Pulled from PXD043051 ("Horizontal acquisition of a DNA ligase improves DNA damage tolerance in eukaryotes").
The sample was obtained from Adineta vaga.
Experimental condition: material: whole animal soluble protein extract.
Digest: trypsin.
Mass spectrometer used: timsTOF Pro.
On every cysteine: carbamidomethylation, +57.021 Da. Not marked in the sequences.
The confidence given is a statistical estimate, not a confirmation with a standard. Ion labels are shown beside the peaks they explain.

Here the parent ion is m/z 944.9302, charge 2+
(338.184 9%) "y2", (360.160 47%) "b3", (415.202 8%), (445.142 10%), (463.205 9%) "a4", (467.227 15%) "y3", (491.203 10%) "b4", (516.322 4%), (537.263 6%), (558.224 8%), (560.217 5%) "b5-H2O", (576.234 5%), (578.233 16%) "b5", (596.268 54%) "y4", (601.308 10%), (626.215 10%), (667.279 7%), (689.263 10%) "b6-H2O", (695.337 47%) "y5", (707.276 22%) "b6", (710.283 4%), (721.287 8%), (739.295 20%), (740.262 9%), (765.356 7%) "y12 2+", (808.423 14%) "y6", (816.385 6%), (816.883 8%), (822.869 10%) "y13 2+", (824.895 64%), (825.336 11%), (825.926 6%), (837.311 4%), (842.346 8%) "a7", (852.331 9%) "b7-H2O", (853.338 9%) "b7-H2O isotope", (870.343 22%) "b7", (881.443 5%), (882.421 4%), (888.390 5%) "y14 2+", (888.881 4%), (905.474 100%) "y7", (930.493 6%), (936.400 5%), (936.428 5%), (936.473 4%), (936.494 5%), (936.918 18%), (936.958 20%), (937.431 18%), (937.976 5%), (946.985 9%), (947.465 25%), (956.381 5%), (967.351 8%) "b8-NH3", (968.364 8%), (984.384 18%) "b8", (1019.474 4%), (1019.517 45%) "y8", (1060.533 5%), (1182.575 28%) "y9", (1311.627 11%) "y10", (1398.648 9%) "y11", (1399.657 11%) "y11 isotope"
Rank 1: LMDMSEYNPLVEEYR
Estimated probability: 50%
Lower-ranked matches: LMDMSEYNPIVEEYR (50%)
The sequence fits with Ile and with Leu.
Precursor neutral mass: 1887.846 Da